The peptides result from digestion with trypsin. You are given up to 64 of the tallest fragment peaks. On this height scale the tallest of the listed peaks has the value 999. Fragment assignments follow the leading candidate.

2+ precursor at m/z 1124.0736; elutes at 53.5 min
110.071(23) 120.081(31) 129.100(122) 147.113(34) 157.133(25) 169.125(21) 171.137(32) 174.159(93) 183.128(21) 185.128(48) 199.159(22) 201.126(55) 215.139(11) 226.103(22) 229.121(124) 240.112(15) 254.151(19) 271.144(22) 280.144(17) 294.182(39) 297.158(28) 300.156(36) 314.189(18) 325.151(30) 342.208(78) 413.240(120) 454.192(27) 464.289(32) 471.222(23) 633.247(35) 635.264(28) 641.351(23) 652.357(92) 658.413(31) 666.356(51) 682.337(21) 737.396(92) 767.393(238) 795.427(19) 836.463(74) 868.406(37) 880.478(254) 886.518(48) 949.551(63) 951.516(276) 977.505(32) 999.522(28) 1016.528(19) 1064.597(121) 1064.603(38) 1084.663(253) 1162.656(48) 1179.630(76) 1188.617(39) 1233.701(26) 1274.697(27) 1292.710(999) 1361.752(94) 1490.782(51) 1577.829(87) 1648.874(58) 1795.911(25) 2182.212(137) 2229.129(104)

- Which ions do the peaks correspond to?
  666.356 is y6; 737.396 is y7 +A; 836.463 is y8 +V; 949.551 is y9 +I; 1162.656 is y11 +NV; 1233.701 is y12 +A; 1361.752 is y14 +AG; 1490.782 is y15 +E; 1577.829 is y16 +S; 1648.874 is y17 +A; 471.222 is b4; 325.151 is b3-NH3; 454.192 is b4-NH3; 120.081 is immonium F

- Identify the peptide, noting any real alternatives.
  QNVEQASEAGANVIVAGTSVFR, probability 99%

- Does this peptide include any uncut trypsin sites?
  No, none.

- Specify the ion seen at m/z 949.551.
  That's y9 at m/z 949.551, in other words the last 9 residues (IVAGTSVFR), charge 1+.

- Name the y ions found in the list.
  y6, y7, y8, y9, y11, y12, y14, y15, y16 and y17.